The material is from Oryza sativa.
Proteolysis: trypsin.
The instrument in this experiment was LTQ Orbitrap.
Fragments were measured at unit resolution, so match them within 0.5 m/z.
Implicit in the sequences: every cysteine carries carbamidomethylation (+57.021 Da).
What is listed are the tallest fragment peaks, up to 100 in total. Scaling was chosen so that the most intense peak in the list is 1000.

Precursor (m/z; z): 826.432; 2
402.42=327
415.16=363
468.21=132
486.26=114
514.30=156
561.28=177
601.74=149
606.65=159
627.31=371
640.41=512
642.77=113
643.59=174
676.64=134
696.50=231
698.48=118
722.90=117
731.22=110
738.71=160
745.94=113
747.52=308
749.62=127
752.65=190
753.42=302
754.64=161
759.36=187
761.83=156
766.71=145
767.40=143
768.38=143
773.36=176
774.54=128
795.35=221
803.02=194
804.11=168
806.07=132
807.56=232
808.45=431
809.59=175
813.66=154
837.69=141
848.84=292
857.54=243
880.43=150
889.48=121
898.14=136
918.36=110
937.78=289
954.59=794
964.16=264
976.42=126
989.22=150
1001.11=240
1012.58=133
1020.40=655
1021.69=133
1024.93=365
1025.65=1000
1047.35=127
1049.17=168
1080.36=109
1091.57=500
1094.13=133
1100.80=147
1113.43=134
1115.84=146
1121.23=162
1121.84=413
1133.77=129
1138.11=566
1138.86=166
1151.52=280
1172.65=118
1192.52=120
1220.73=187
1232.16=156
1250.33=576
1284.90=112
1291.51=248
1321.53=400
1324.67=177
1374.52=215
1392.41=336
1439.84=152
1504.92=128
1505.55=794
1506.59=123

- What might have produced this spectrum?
  LVDWLADYDSLLTK
P(correct): 99%

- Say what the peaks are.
  486.26 is a4, 514.30 is b4, 561.28 is y5, 627.31 is b5, 698.48 is b6, 795.35 is b7-H2O, 954.59 is y8, 976.42 is b8, 1025.65 is y9, 1091.57 is b9, 1291.51 is b11, 1324.67 is y11, 1439.84 is y12, 1505.55 is b13, 1506.59 is b13+i

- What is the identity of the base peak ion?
  Ion: y9. m/z: 1025.65. Corresponds to the last 9 residues (ADYDSLLTK), charge 1+.

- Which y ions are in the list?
  y5, y8, y9, y11 and y12.

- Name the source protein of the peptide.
  Nuclear pore complex protein Nup85 (Os01g0746200, Q0JJD6), residues 209 to 222; number of other genes with the same peptide: 2.

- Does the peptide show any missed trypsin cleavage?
  None were missed.